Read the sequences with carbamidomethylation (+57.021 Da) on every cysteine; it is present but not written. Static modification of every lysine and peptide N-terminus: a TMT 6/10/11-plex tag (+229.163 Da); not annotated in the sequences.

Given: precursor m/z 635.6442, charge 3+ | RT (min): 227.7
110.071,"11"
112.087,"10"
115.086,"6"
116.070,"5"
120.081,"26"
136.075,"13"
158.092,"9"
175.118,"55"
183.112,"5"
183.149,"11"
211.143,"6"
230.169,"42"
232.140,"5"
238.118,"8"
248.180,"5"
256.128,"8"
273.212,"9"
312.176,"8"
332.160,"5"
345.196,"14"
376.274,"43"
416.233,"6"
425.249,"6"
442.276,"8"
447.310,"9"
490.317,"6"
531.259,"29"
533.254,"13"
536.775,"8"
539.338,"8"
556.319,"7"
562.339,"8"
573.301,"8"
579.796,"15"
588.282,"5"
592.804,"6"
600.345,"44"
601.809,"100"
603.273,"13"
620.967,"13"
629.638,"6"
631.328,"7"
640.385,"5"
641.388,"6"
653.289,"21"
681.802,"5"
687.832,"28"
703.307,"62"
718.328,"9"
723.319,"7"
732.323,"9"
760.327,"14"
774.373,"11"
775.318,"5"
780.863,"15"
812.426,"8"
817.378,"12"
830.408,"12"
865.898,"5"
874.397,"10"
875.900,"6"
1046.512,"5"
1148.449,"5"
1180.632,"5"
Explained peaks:
- 112.087: imm(R-NH3)
- 158.092: y1-NH3
- 175.118: y1
- 183.149: internal LP-CO
- 211.143: internal LP
- 230.169: whole tag
- 232.140: y2
- 238.118: internal GPT-H2O
- 256.128: internal GPT
- 345.196: b1
- 416.233: b2
- 425.249: y4-NH3
- 442.276: y4
- 531.259: b3
- 573.301: y11++
- 588.282: b4
- 592.804: y12-H2O++
- 600.345: y6
- 601.809: y12++
- 603.273: internal PTLPD(na)G
- 629.638: p-H2O+++
- 687.832: y14++
- 703.307: b5
- 760.327: b6
- 780.863: y16++
- 817.378: y8-NH3
Suggested sequence: DADGDGPTLPDGTPIGR and a sodium ion in place of a proton (+21.982 Da), position not fixed by the fragments
Conf.: high, 90%
Measured neutral mass: 1903.911 Da

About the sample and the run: Origin (species): Chlamydomonas reinhardtii. Sample conditions: method: TMT 6-plex, Q Exactive Plus. Protease: trypsin. Fragmentation method: HCD.